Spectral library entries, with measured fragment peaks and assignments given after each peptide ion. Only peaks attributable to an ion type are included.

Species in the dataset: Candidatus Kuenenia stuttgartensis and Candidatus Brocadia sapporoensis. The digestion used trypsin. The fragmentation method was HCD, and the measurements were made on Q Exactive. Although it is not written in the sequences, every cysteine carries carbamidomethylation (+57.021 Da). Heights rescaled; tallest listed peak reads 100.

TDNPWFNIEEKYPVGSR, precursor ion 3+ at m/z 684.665
	(120.081 27%) [immonium F]
	(136.076 25%) [immonium Y]
	(159.091 25%) [immonium W]
	(169.133 8%) [internal PV-CO]
	(175.119 22%) [y1]
	(189.087 30%) [a2]
	(197.128 5%) [internal PV]
	(199.071 6%) [b2-H2O]
	(200.139 8%) [internal NI-CO]
	(217.081 45%) [b2]
	(228.134 10%) [internal NI]
	(230.076 8%) [internal DN]
	(240.134 39%) [internal EK-H2O]
	(256.144 31%) [internal PW-CO]
	(258.144 9%) [internal EK]
	(262.118 17%) [internal FN]
	(284.139 37%) [internal PW]
	(319.172 18%) [y3]
	(331.124 9%) [b3]
	(398.181 7%) [internal NPW]
	(411.150 6%) [b4-NH3]
	(418.240 7%) [y4]
	(431.207 8%) [internal PWF]
	(448.197 6%) [internal WFN]
	(515.293 100%) [y5]
	(545.249 11%) [internal NPWF]
	(678.356 43%) [y6]
	(806.449 16%) [y7]
	(935.492 15%) [y8]
	(1064.535 26%) [y9]
	(1177.616 7%) [y10]
	(1291.661 15%) [y11]
	(1438.729 14%) [y12]
Est. probability: 99%

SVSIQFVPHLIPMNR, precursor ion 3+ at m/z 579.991
	(120.082 21%) [immonium F]
	(159.113 100%) [a2]
	(173.129 23%) [internal SI-CO]
	(175.120 24%) [y1]
	(183.114 4%) [internal SI-H2O]
	(187.109 28%) [b2]
	(201.124 13%) [internal SI]
	(207.126 3%) [internal PH-CO]
	(235.121 20%) [internal PH]
	(242.150 6%) [internal IQ]
	(248.140 5%) [internal QF-CO]
	(256.130 9%) [b3-H2O]
	(274.141 5%) [b3]
	(276.135 8%) [internal QF]
	(329.183 20%) [internal SIQ]
	(348.203 5%) [internal PHL]
	(375.204 4%) [internal QFV]
	(440.747 9%) [y7²⁺]
	(476.251 6%) [internal SIQF]
	(489.273 12%) [y8²⁺]
	(500.232 4%) [y4-NH3]
	(517.257 23%) [y4]
	(630.341 10%) [y5]
	(743.428 12%) [y6]
	(880.491 4%) [y7]
	(977.539 44%) [y8]
	(1076.615 4%) [y9]
	(1223.678 3%) [y10]
Est. probability: 99%

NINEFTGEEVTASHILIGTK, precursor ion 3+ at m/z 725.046
	(159.077 6%) [internal TG]
	(187.072 7%) [internal GE]
	(200.140 100%) [a2]
	(201.124 6%) [y4-NH3²⁺]
	(211.109 6%) [b2-NH3]
	(216.099 10%) [internal NE-CO]
	(221.129 4%) [internal FT-CO]
	(226.083 8%) [internal NE-H2O]
	(228.135 23%) [b2]
	(244.094 22%) [internal NE]
	(248.162 4%) [y2]
	(249.125 8%) [internal FT]
	(305.183 22%) [y3]
	(316.115 8%) [internal GEE]
	(325.153 3%) [b3-NH3]
	(338.183 3%) [internal SHI]
	(342.179 5%) [b3]
	(373.152 3%) [internal NEF-H2O]
	(391.163 12%) [internal NEF]
	(417.164 8%) [internal TGEE]
	(418.268 11%) [y4]
	(451.268 4%) [internal SHIL]
	(471.221 4%) [b4]
	(520.811 3%) [y10²⁺]
	(531.353 14%) [y5]
	(644.437 7%) [y6]
	(727.896 3%) [y14²⁺]
	(778.424 4%) [y15²⁺]
	(781.497 7%) [y7]
	(868.535 10%) [y8]
	(939.568 10%) [y9]
	(1022.602 3%) [y10-H2O]
	(1040.614 23%) [y10]
	(1268.730 7%) [y12]
	(1454.791 7%) [y14]
	(1555.840 4%) [y15]
Est. probability: 99%

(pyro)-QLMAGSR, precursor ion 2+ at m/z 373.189
	(84.045 7%) [a1]
	(86.097 87%) [immonium L/I]
	(101.072 3%) [immonium Q]
	(104.054 100%) [immonium M]
	(112.088 4%) [immonium R-NH3]
	(129.067 3%) [internal AG]
	(158.093 6%) [y1-NH3]
	(175.120 20%) [y1]
	(197.129 20%) [a2]
	(225.123 3%) [b2]
	(245.125 3%) [y2-NH3]
	(262.153 5%) [y2]
	(301.163 2%) [y3-H2O]
	(302.146 4%) [y3-NH3]
	(319.174 42%) [y3]
	(356.163 10%) [b3]
	(390.211 60%) [y4]
	(521.251 11%) [y5]
Est. probability: 99%